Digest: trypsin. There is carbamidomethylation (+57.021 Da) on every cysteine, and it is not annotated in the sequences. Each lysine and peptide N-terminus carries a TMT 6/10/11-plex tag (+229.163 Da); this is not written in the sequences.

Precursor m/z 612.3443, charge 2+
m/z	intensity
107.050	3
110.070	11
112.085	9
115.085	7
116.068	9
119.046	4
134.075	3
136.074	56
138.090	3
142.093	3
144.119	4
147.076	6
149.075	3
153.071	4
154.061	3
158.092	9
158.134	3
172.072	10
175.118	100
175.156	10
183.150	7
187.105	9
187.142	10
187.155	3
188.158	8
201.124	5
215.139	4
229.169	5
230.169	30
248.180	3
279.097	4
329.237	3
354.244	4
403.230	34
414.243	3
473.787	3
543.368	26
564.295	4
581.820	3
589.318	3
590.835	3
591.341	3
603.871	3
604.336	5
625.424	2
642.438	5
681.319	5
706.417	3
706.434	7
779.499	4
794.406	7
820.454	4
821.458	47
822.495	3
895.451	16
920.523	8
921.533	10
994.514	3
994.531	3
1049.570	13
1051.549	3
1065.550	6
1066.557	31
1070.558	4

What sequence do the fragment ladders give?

Charge 2+ and m/z 612.3443 put the neutral mass of the precursor at 1222.674 Da.

The y ladder begins at 19.018 (water plus a proton) and is read from the C-terminus:
y1 175.118: +156.100 = R
y3 403.230: +228.112 = maybe D + L/I, or E + V, or M + P; order not shown
y5 681.319: +278.089 = maybe D + Y, or F + M, or M + M(+15.99); order not shown
y6 794.406: +113.087 = L/I
y7 895.451: +101.045 = T
Remaining mass between the last y ion and MH+: 328.23 = V with the terminal +229.16

b series, reading in from the N-terminus, initial value a proton (1.007):
b1 329.237: +328.230 = V with the terminal +229.16
b3 543.368: +214.131 = maybe L/I + T; order not shown
b4 706.434: +163.066 = Y
b5 821.458: +115.024 = D
b6 920.523: +99.065 = V
b7 1049.570: +129.047 = E
Delta (MH+ - H2O - last b): 156.10 = R

This spectrum was matched to VTLYDVER, which has a computed mass of 1222.676 Da. The mass differences alone cannot distinguish L from I.

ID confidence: 99%
Fragment matches:
175.118,y1
403.230,y3
681.319,y5
794.406,y6
895.451,y7
329.237,b1
543.368,b3
706.434,b4
821.458,b5
920.523,b6
1049.570,b7
158.092,y1-NH3
187.142,internal TL-CO
215.139,internal TL
279.097,internal YD
136.074,imm(Y)
230.169,cleaved tag